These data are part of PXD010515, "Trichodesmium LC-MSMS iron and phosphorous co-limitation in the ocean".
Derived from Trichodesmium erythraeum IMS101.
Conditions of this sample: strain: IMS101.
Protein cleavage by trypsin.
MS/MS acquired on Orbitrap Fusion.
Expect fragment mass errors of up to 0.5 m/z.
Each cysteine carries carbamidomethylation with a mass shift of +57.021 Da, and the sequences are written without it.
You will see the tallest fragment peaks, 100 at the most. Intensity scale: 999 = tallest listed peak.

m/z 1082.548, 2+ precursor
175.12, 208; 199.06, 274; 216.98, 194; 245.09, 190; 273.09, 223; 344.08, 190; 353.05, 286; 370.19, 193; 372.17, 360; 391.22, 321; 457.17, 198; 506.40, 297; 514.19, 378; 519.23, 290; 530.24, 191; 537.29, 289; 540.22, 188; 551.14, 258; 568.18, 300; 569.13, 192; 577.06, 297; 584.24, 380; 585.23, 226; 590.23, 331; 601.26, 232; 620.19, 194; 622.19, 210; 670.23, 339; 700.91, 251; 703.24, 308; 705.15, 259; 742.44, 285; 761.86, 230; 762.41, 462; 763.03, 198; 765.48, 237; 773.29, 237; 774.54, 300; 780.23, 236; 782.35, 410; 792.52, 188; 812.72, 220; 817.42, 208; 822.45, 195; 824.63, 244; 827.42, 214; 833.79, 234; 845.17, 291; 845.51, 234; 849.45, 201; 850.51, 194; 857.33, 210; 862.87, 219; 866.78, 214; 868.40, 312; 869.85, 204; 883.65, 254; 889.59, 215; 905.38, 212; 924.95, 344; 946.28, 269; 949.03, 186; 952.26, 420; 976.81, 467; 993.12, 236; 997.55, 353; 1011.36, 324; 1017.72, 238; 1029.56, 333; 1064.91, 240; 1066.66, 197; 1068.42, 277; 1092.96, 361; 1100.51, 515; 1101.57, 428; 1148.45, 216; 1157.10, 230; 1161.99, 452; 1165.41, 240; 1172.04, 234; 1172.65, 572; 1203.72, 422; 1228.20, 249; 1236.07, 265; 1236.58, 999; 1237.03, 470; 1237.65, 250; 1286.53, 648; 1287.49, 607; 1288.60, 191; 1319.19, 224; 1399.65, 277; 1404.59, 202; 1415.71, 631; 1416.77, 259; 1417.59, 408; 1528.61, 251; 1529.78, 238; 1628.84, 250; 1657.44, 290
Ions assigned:
mz,ion
1286.53,y12
1415.71,y13
1287.49,y12 isotope
1100.51,y10
1101.57,y10 isotope
1029.56,y9
391.22,b4-H2O
774.54,y6
845.17,y7
519.23,b5-H2O
537.29,b5
1416.77,y13 isotope
1528.61,y14
1529.78,y14 isotope
827.42,y7-H2O
175.12,y1
Ranking:
1. TYSGQVIEN(deam)AAALATQLQER, fairly confident
Molecular formula: C92H150N26O34; Monoisotopic mass: 2163.0808 Da; Share of listed intensity explained: 20%; Bonds covered: 9 of 19; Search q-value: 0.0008; From protein: Serine hydroxymethyltransferase (glyA, Q111H1); Organism: Trichodesmium erythraeum; Observed mass: 2163.081 Da; Order not shown by the fragments: T1-Q5, N9-A10, A12-L13, T15-E19